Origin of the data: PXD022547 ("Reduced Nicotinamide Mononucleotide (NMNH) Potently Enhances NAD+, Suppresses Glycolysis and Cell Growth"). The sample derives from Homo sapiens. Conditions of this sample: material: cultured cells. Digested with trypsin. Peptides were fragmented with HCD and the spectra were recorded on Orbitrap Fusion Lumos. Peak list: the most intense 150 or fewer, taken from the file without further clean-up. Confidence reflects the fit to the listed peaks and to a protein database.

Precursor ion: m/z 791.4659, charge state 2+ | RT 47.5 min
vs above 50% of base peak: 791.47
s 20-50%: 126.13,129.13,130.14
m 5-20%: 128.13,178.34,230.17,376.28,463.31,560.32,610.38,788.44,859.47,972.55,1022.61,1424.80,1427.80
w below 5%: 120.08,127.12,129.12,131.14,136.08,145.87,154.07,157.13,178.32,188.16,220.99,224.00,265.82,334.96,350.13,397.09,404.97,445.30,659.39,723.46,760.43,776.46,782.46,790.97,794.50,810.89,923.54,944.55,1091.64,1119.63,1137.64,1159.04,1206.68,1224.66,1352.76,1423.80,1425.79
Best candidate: K[TMT6plex]SDVEAIFSK[TMT6plex]
Confidence in the match: 90%
Also possible: [TMT6plex]-KSDVEAIFSK[TMT6plex], probability 5%
Molecular formula: C66[13C]8H122N14[15N]2O21 | Calculated monoisotopic mass: 1580.9180 Da | Cleavages seen: 9 of 9 | Measured neutral mass: 1580.917 Da | Residues whose order the peaks leave open: none
Peak identities, assuming the first: immonium F 120.08 | reporter 126.13 | reporter 127.12 | reporter 128.13 | reporter 129.13 | reporter 130.14 | reporter 131.14 | whole tag 230.17 | y1 376.28 | b2 445.30 | y2 463.31 | b3 560.32 | y3 610.38 | b4 659.39 | y4 723.46 | p-H2O²⁺ 782.46 | b5 788.44 | p²⁺ 791.47 | y5 794.50 | b6 859.47 | y6 923.54 | b7 972.55 | y7 1022.61 | b8 1119.63 | y8 1137.64 | y9 1224.66